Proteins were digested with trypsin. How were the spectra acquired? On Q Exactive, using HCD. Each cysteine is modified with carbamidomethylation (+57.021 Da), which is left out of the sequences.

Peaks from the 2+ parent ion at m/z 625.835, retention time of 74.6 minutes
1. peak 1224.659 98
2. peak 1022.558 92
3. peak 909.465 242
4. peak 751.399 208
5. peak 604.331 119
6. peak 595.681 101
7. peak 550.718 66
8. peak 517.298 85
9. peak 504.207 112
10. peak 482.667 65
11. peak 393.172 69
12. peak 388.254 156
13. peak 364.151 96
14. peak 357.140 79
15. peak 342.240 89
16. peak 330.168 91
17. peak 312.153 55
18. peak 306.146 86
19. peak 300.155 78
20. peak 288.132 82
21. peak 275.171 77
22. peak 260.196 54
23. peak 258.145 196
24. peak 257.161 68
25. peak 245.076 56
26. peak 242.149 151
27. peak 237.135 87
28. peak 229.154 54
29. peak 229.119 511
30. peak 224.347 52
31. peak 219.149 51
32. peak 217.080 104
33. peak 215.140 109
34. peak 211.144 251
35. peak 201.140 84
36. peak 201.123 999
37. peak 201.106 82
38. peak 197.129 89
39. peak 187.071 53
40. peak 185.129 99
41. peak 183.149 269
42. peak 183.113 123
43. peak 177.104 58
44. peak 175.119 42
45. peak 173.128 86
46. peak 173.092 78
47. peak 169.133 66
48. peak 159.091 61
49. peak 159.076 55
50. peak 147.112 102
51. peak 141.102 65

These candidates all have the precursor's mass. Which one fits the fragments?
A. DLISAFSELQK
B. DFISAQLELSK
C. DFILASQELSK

Candidate A.

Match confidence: 99%
Peak identities: 147.112 y1, 275.171 y2, 388.254 y3, 517.298 y4, 604.331 y5, 751.399 y6, 909.465 y8, 1022.558 y9, 229.119 b2, 257.161 y2-H2O, 258.145 y2-NH3, 201.123 a2, 159.076 int(SA), 217.080 int(SE), 242.149 int(LQ), 306.146 int(SAF), 312.153 int(SEL-H2O), 330.168 int(SEL), 364.151 int(FSE)